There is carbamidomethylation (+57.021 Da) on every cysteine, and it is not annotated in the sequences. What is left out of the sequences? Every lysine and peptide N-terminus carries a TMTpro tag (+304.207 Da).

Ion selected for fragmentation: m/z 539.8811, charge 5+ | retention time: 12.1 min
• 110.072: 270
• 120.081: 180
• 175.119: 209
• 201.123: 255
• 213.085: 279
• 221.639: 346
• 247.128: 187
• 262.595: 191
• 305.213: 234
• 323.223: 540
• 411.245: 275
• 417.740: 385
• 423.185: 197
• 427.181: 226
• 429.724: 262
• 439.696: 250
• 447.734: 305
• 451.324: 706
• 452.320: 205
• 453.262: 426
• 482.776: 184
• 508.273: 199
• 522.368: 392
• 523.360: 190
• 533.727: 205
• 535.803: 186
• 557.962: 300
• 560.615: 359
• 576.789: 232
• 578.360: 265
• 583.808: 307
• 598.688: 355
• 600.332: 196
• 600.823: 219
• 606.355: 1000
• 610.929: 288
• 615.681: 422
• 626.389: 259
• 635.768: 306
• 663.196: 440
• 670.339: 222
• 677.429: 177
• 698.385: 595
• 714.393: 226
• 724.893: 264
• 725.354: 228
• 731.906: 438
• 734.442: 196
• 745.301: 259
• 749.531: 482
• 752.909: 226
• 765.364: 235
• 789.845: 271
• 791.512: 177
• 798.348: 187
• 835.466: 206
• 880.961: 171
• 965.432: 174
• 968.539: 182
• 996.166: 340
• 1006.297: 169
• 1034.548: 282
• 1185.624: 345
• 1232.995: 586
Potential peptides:
#1 GPFVEAEVPDVDLECPDAK (prob. 0.90)
Mods: only the fixed ones
Explained intensity: 17%
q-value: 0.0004
From protein: Neuroblast differentiation-associated protein AHNAK (AHNAK, Q09666)
Organism: Homo sapiens
Stretches of unproven order: G1-F3, V4-E7, V8-E14, P16-A18
Ions assigned: 120.08 = imm(F) | 305.21 = whole tag | 447.73 = y5++ | 451.32 = y1 | 578.36 = a3 | 606.36 = b3 | 734.44 = y4 | 1034.55 = b7

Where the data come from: The origin of the sample is Homo sapiens. Sample details: run type: fraction series; material: spinal cord tissue; extract: high-pH reversed-phase peptide fraction; fraction: 55. Proteolysis: trypsin. Spectra from Orbitrap Astral, fragmentation method HCD.